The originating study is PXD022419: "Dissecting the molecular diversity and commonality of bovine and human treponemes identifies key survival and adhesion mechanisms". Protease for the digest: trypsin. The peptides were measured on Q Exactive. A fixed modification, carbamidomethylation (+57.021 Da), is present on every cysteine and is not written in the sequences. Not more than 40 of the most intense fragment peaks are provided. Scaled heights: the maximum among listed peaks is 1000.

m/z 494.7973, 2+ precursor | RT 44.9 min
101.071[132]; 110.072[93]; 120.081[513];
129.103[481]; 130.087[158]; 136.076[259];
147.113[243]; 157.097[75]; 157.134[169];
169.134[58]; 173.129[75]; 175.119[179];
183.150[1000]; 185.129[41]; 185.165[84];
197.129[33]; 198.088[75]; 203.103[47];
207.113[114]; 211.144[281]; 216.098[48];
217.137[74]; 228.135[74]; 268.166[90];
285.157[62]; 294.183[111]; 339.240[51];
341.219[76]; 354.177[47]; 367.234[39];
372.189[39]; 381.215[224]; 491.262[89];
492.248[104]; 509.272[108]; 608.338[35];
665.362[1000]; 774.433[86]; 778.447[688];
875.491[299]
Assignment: LPIGVQSFK
Reliability: 0.99
Alternative assignments: none in contention
Modifications: none
Formula: C47H77N11O12
Calculated mass: 987.5753 Da
Share of listed intensity explained: 80%
Cleavages seen: 8 of 8
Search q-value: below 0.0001
Fragment assignments: 147.113 y(1) +K | 294.183 y(2) +F | 381.215 y(3) +S | 509.272 y(4) +Q | 608.338 y(5) +V | 665.362 y(6) +G | 778.447 y(7) +I | 875.491 y(8) +P | 211.144 b(2) +LP | 129.103 y(1)-H2O | 130.087 y(1)-NH3 | 491.262 y(4)-H2O | 492.248 y(4)-NH3 | 183.150 a(2) | 157.097 internal GV | 198.088 internal QS-H2O | 216.098 internal QS | 228.135 internal VQ | 268.166 internal PIG | 285.157 internal GVQ | 367.234 internal PIGV | 372.189 internal GVQS | 101.071 imm(Q) | 120.081 imm(F)